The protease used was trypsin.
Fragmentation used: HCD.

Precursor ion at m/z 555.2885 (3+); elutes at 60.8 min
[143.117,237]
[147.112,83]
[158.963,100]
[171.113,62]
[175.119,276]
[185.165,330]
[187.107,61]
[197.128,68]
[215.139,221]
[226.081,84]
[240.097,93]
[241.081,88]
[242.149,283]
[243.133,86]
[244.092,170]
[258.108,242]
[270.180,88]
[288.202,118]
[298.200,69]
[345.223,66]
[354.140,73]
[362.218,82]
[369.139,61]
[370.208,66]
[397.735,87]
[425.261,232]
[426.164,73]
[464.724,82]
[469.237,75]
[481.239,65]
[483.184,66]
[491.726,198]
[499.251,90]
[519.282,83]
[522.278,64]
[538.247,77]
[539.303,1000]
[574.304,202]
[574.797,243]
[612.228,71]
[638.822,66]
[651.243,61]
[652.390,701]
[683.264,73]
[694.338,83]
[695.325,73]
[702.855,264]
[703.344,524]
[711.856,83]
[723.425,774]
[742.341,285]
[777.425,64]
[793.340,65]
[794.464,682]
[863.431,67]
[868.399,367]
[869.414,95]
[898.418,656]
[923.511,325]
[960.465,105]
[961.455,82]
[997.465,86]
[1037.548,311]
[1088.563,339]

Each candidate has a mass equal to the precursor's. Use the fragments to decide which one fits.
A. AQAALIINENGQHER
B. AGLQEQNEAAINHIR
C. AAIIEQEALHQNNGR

It's B: AGLQEQNEAAINHIR. Matched b and y ions per candidate: 1 for A, 16 for B and 1 for C.

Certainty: 99%
Annotated peaks: 143.12 is int GL-CO | 171.11 is int GL | 175.12 is y1+ | 226.08 is int NE-H2O | 240.10 is int QE-H2O | 242.15 is b3+ | 244.09 is int NE | 258.11 is int QE | 288.20 is y2+ | 362.22 is y6++ | 370.21 is b4+ | 397.74 is y7++ | 425.26 is y3+ | 481.24 is b5-H2O+ | 499.25 is b5+ | 519.28 is y9++ | 522.28 is y4-NH3+ | 539.30 is y4+ | 574.30 is y10-H2O++ | 574.80 is y10-NH3++ | 638.82 is y11-H2O++ | 652.39 is y5+ | 702.86 is y12-H2O++ | 703.34 is y12-NH3++ | 711.86 is y12++ | 723.43 is y6+ | 794.46 is y7+ | 923.51 is y8+ | 1037.55 is y9+